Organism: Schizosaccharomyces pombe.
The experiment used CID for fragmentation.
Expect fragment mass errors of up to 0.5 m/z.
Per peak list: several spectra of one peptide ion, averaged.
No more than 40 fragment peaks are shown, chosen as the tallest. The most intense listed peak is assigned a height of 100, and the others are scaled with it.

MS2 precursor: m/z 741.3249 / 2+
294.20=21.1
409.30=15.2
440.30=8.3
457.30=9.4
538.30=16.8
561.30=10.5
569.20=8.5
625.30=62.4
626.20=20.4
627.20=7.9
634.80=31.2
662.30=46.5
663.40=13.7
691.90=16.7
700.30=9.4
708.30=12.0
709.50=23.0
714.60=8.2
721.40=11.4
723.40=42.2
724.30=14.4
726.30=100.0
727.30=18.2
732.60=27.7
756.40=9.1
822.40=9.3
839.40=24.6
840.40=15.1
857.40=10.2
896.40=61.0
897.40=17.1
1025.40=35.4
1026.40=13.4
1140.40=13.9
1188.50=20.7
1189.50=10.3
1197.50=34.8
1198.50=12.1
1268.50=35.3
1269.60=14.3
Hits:
1. VNAGDEGITSEDM[+15.9949]K [very high]
Monoisotopic mass: 1480.6352 Da
Residues the ladder does not order: M13-K14
Interpreted peaks:
294.20: y2
409.30: y3
457.30: b5
538.30: y4
569.20: b6-NH3
625.30: y5
634.80: y12^2+
691.90: y13^2+
708.30: y6-H2O
726.30: y6
727.30: y6 iso1
732.60: p-H2O^2+
756.40: b8
822.40: y7-NH3
839.40: y7
857.40: b9
896.40: y8
897.40: y8 iso1
1025.40: y9
1026.40: y9 iso1
1140.40: y10
1188.50: b12
1189.50: b12 iso1
1197.50: y11
1198.50: y11 iso1
1268.50: y12
1269.60: y12 iso1